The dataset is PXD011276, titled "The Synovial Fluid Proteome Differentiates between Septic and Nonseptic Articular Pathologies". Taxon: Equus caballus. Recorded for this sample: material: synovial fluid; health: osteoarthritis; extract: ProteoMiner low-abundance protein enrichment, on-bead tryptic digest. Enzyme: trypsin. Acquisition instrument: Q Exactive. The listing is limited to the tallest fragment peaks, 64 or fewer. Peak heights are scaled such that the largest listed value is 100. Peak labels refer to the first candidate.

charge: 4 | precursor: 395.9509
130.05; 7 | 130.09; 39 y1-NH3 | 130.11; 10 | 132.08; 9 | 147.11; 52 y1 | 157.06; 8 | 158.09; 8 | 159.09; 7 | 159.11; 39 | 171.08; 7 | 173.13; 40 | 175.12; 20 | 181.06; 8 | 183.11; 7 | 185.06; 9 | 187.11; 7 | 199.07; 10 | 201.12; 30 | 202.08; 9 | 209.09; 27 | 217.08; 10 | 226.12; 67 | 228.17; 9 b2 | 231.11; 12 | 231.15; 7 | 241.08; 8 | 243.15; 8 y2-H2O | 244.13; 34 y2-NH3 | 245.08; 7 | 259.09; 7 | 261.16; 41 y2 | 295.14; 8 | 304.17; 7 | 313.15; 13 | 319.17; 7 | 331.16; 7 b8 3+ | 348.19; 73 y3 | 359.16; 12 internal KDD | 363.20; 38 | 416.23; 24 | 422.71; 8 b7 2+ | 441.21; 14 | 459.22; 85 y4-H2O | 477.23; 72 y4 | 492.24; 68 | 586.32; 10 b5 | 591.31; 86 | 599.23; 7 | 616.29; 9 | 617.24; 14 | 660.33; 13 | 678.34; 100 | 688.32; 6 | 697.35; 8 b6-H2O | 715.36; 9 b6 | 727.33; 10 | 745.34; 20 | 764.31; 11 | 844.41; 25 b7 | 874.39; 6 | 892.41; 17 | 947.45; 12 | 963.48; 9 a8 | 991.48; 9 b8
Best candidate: VKKDDEEFIESNK, very strong
Molecular formula: C68H109N17O26; Calculated monoisotopic mass: 1579.7730 Da; Share of listed intensity explained: 37%; Source protein: Ceruloplasmin (CP, F6PQ46); Taxon: Equus caballus; Observed mass: 1579.774 Da; Residues the ladder does not order: V1-K2, K3-D5